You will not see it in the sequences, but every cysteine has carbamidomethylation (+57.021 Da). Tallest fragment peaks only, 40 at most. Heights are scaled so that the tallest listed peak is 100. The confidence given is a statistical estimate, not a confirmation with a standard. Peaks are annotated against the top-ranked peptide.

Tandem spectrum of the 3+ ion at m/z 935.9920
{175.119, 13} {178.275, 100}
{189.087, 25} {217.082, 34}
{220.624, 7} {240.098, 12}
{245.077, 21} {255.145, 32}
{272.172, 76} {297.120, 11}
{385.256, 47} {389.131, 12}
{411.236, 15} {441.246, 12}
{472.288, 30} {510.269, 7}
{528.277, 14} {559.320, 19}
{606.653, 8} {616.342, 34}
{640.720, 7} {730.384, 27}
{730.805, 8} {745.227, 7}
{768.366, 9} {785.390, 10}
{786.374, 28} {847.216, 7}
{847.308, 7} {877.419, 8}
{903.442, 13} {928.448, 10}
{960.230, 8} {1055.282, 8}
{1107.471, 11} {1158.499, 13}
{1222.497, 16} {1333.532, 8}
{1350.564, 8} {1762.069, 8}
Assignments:
| m/z | ion |
|---|---|
| 175.119 | y1 +R |
| 272.172 | y2 +P |
| 385.256 | y3 +L |
| 472.288 | y4 +S |
| 559.320 | y5 +S |
| 616.342 | y6 +G |
| 730.384 | y7 +N |
| 877.419 | y8 +M[Oxidation] |
| 1107.471 | y10 +DD |
| 1222.497 | y11 +D |
| 1350.564 | y12 +Q |
| 255.145 | y2-NH3 |
| 928.448 | y9-CH4SO |
| 1158.499 | y11-CH4SO |
| 1333.532 | y12-NH3 |
| 730.805 | y13-H2O^2+ |
| 217.082 | int(DE-CO) |
| 245.077 | int(DE) |
First choice: S[Phospho]EGDEGQADDDEQQDDDM[Oxidation]NGSSLPR (fairly confident, 90%)
Modifications: phosphorylation on S1 and oxidation on M18; Molecular formula: C102H157N32O57PS; Intensity explained: 55%; Protein match: DNA replication licensing factor MCM6 (MCM6, A6ZTY8); Position in protein: 206-230; Protein's organism: Saccharomyces cerevisiae; Order not shown by the fragments: S1-Q13

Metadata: Organism of origin: Saccharomyces cerevisiae. Sample details: run type: fraction series; material: purified MCM2-7 double hexamer-Sld3/Sld7 protein complex; treatment: BS3 crosslinking; dose: 5 mM BS3; extract: tryptic peptides, size exclusion enriched crosslinked peptides; fraction: SEC fraction 9. The proteins had been digested by trypsin. Instrument used: Orbitrap Fusion Lumos.